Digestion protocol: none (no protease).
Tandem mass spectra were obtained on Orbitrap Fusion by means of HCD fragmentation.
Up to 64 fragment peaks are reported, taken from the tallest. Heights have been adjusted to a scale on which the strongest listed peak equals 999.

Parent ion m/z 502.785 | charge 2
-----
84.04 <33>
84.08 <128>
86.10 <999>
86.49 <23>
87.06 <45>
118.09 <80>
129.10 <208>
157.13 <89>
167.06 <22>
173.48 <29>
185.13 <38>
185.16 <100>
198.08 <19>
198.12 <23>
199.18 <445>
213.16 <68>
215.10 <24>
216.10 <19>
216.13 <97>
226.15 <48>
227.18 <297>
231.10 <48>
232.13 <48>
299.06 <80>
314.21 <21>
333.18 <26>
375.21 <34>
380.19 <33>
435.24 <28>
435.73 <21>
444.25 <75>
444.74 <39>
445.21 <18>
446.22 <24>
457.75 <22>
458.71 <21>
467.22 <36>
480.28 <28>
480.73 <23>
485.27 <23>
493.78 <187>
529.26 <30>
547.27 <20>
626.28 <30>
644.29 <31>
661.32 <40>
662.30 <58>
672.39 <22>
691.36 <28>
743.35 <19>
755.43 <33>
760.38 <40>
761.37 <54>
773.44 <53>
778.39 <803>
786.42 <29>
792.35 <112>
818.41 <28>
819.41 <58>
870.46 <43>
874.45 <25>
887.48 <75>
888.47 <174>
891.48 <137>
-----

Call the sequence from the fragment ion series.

Precursor m/z = 502.785, charge = 2+, neutral mass = 1003.555 Da.

The y ions, taken from the C-terminus, build up from water plus a proton (19.018):
y1 118.09: +99.07 = V
y2 232.13: +114.04 = N
y3 333.18: +101.05 = T
y? 691.36: +358.18 = a gap, not read here
y? 778.39: +87.03 = S
y? 891.48: +113.09 = L/I
Taking the last y ion from MH+ leaves 113.08 = L/I

Beginning at a proton (1.007), read the b ions from the N-terminus:
b2 227.18: +226.17 = tentatively L/I + L/I
b3 314.21: +87.03 = S
b? 672.39: +358.18 = a gap, not read here
b? 773.44: +101.05 = T
b? 887.48: +114.04 = N
From the final b ion to the full peptide (MH+, water subtracted): 99.07 = V

Result: LLS[358.18]TNV, incomplete where a mass is shown. L = Leu or Ile.

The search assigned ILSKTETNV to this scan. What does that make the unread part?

KTE accounts for the 358.18 gap (calc. 358.185).
Peptide mass: 1003.555 Da (calculated).

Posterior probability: 99%
Peak annotations:
84.04 immonium E-H2O
84.08 immonium K-NH3
86.10 immonium L/I
87.06 immonium N
118.09 y1
198.12 int SK-H2O
199.18 a2
215.10 y2-NH3
216.10 int TN
216.13 int SK
227.18 b2
231.10 int TE
232.13 y2
314.21 b3
333.18 y3
435.24 b8-H2O²⁺
435.73 b8-NH3²⁺
444.25 b8²⁺
446.22 int SKTE
493.78 prec-H2O²⁺
672.39 b6
691.36 y6
755.43 b7-H2O
760.38 y7-H2O
761.37 y7-NH3
773.44 b7
778.39 y7
870.46 b8-NH3
874.45 y8-NH3
887.48 b8
891.48 y8